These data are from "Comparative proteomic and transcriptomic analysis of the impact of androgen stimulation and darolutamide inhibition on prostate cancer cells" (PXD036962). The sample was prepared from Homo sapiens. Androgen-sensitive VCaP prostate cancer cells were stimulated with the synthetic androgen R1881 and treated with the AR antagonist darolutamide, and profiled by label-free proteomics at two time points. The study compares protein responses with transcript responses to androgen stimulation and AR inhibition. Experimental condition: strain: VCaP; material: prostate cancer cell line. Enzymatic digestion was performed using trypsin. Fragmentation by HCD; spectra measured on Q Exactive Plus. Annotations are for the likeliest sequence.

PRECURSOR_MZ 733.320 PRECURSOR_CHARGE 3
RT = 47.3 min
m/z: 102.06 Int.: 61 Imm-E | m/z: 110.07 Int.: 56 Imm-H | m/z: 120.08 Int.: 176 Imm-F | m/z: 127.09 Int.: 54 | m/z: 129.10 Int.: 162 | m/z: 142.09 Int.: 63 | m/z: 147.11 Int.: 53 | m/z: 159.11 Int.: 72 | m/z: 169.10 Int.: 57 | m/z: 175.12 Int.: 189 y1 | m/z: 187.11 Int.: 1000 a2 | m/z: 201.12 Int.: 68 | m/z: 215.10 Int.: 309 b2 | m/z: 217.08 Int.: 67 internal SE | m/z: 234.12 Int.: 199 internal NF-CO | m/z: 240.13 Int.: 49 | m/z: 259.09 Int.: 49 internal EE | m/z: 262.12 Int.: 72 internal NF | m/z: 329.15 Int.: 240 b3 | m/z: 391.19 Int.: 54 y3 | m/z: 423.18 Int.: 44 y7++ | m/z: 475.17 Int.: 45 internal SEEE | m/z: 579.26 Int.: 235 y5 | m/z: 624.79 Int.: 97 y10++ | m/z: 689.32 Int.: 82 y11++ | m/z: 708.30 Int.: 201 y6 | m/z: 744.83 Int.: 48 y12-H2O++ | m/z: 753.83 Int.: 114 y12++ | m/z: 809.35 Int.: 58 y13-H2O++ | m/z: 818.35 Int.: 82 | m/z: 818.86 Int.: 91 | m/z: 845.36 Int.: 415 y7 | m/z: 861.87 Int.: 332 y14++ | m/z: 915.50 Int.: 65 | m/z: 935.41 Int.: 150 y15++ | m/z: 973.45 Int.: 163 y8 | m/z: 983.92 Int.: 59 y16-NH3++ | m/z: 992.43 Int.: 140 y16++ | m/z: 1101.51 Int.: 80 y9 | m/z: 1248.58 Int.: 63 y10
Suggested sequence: DVNFSEEEFQKHEGMSER
Est. probability: 0.99
PTMs: none
Chemical formula: C92H136N26O35S
Intensity explained: 85%
Bonds covered: 13 of 17
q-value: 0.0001
Source protein: RILP-like protein 1 (RILPL1, Q5EBL4)
Residues: 141-158
Organism: Homo sapiens
Precursor neutral mass: 2196.938 Da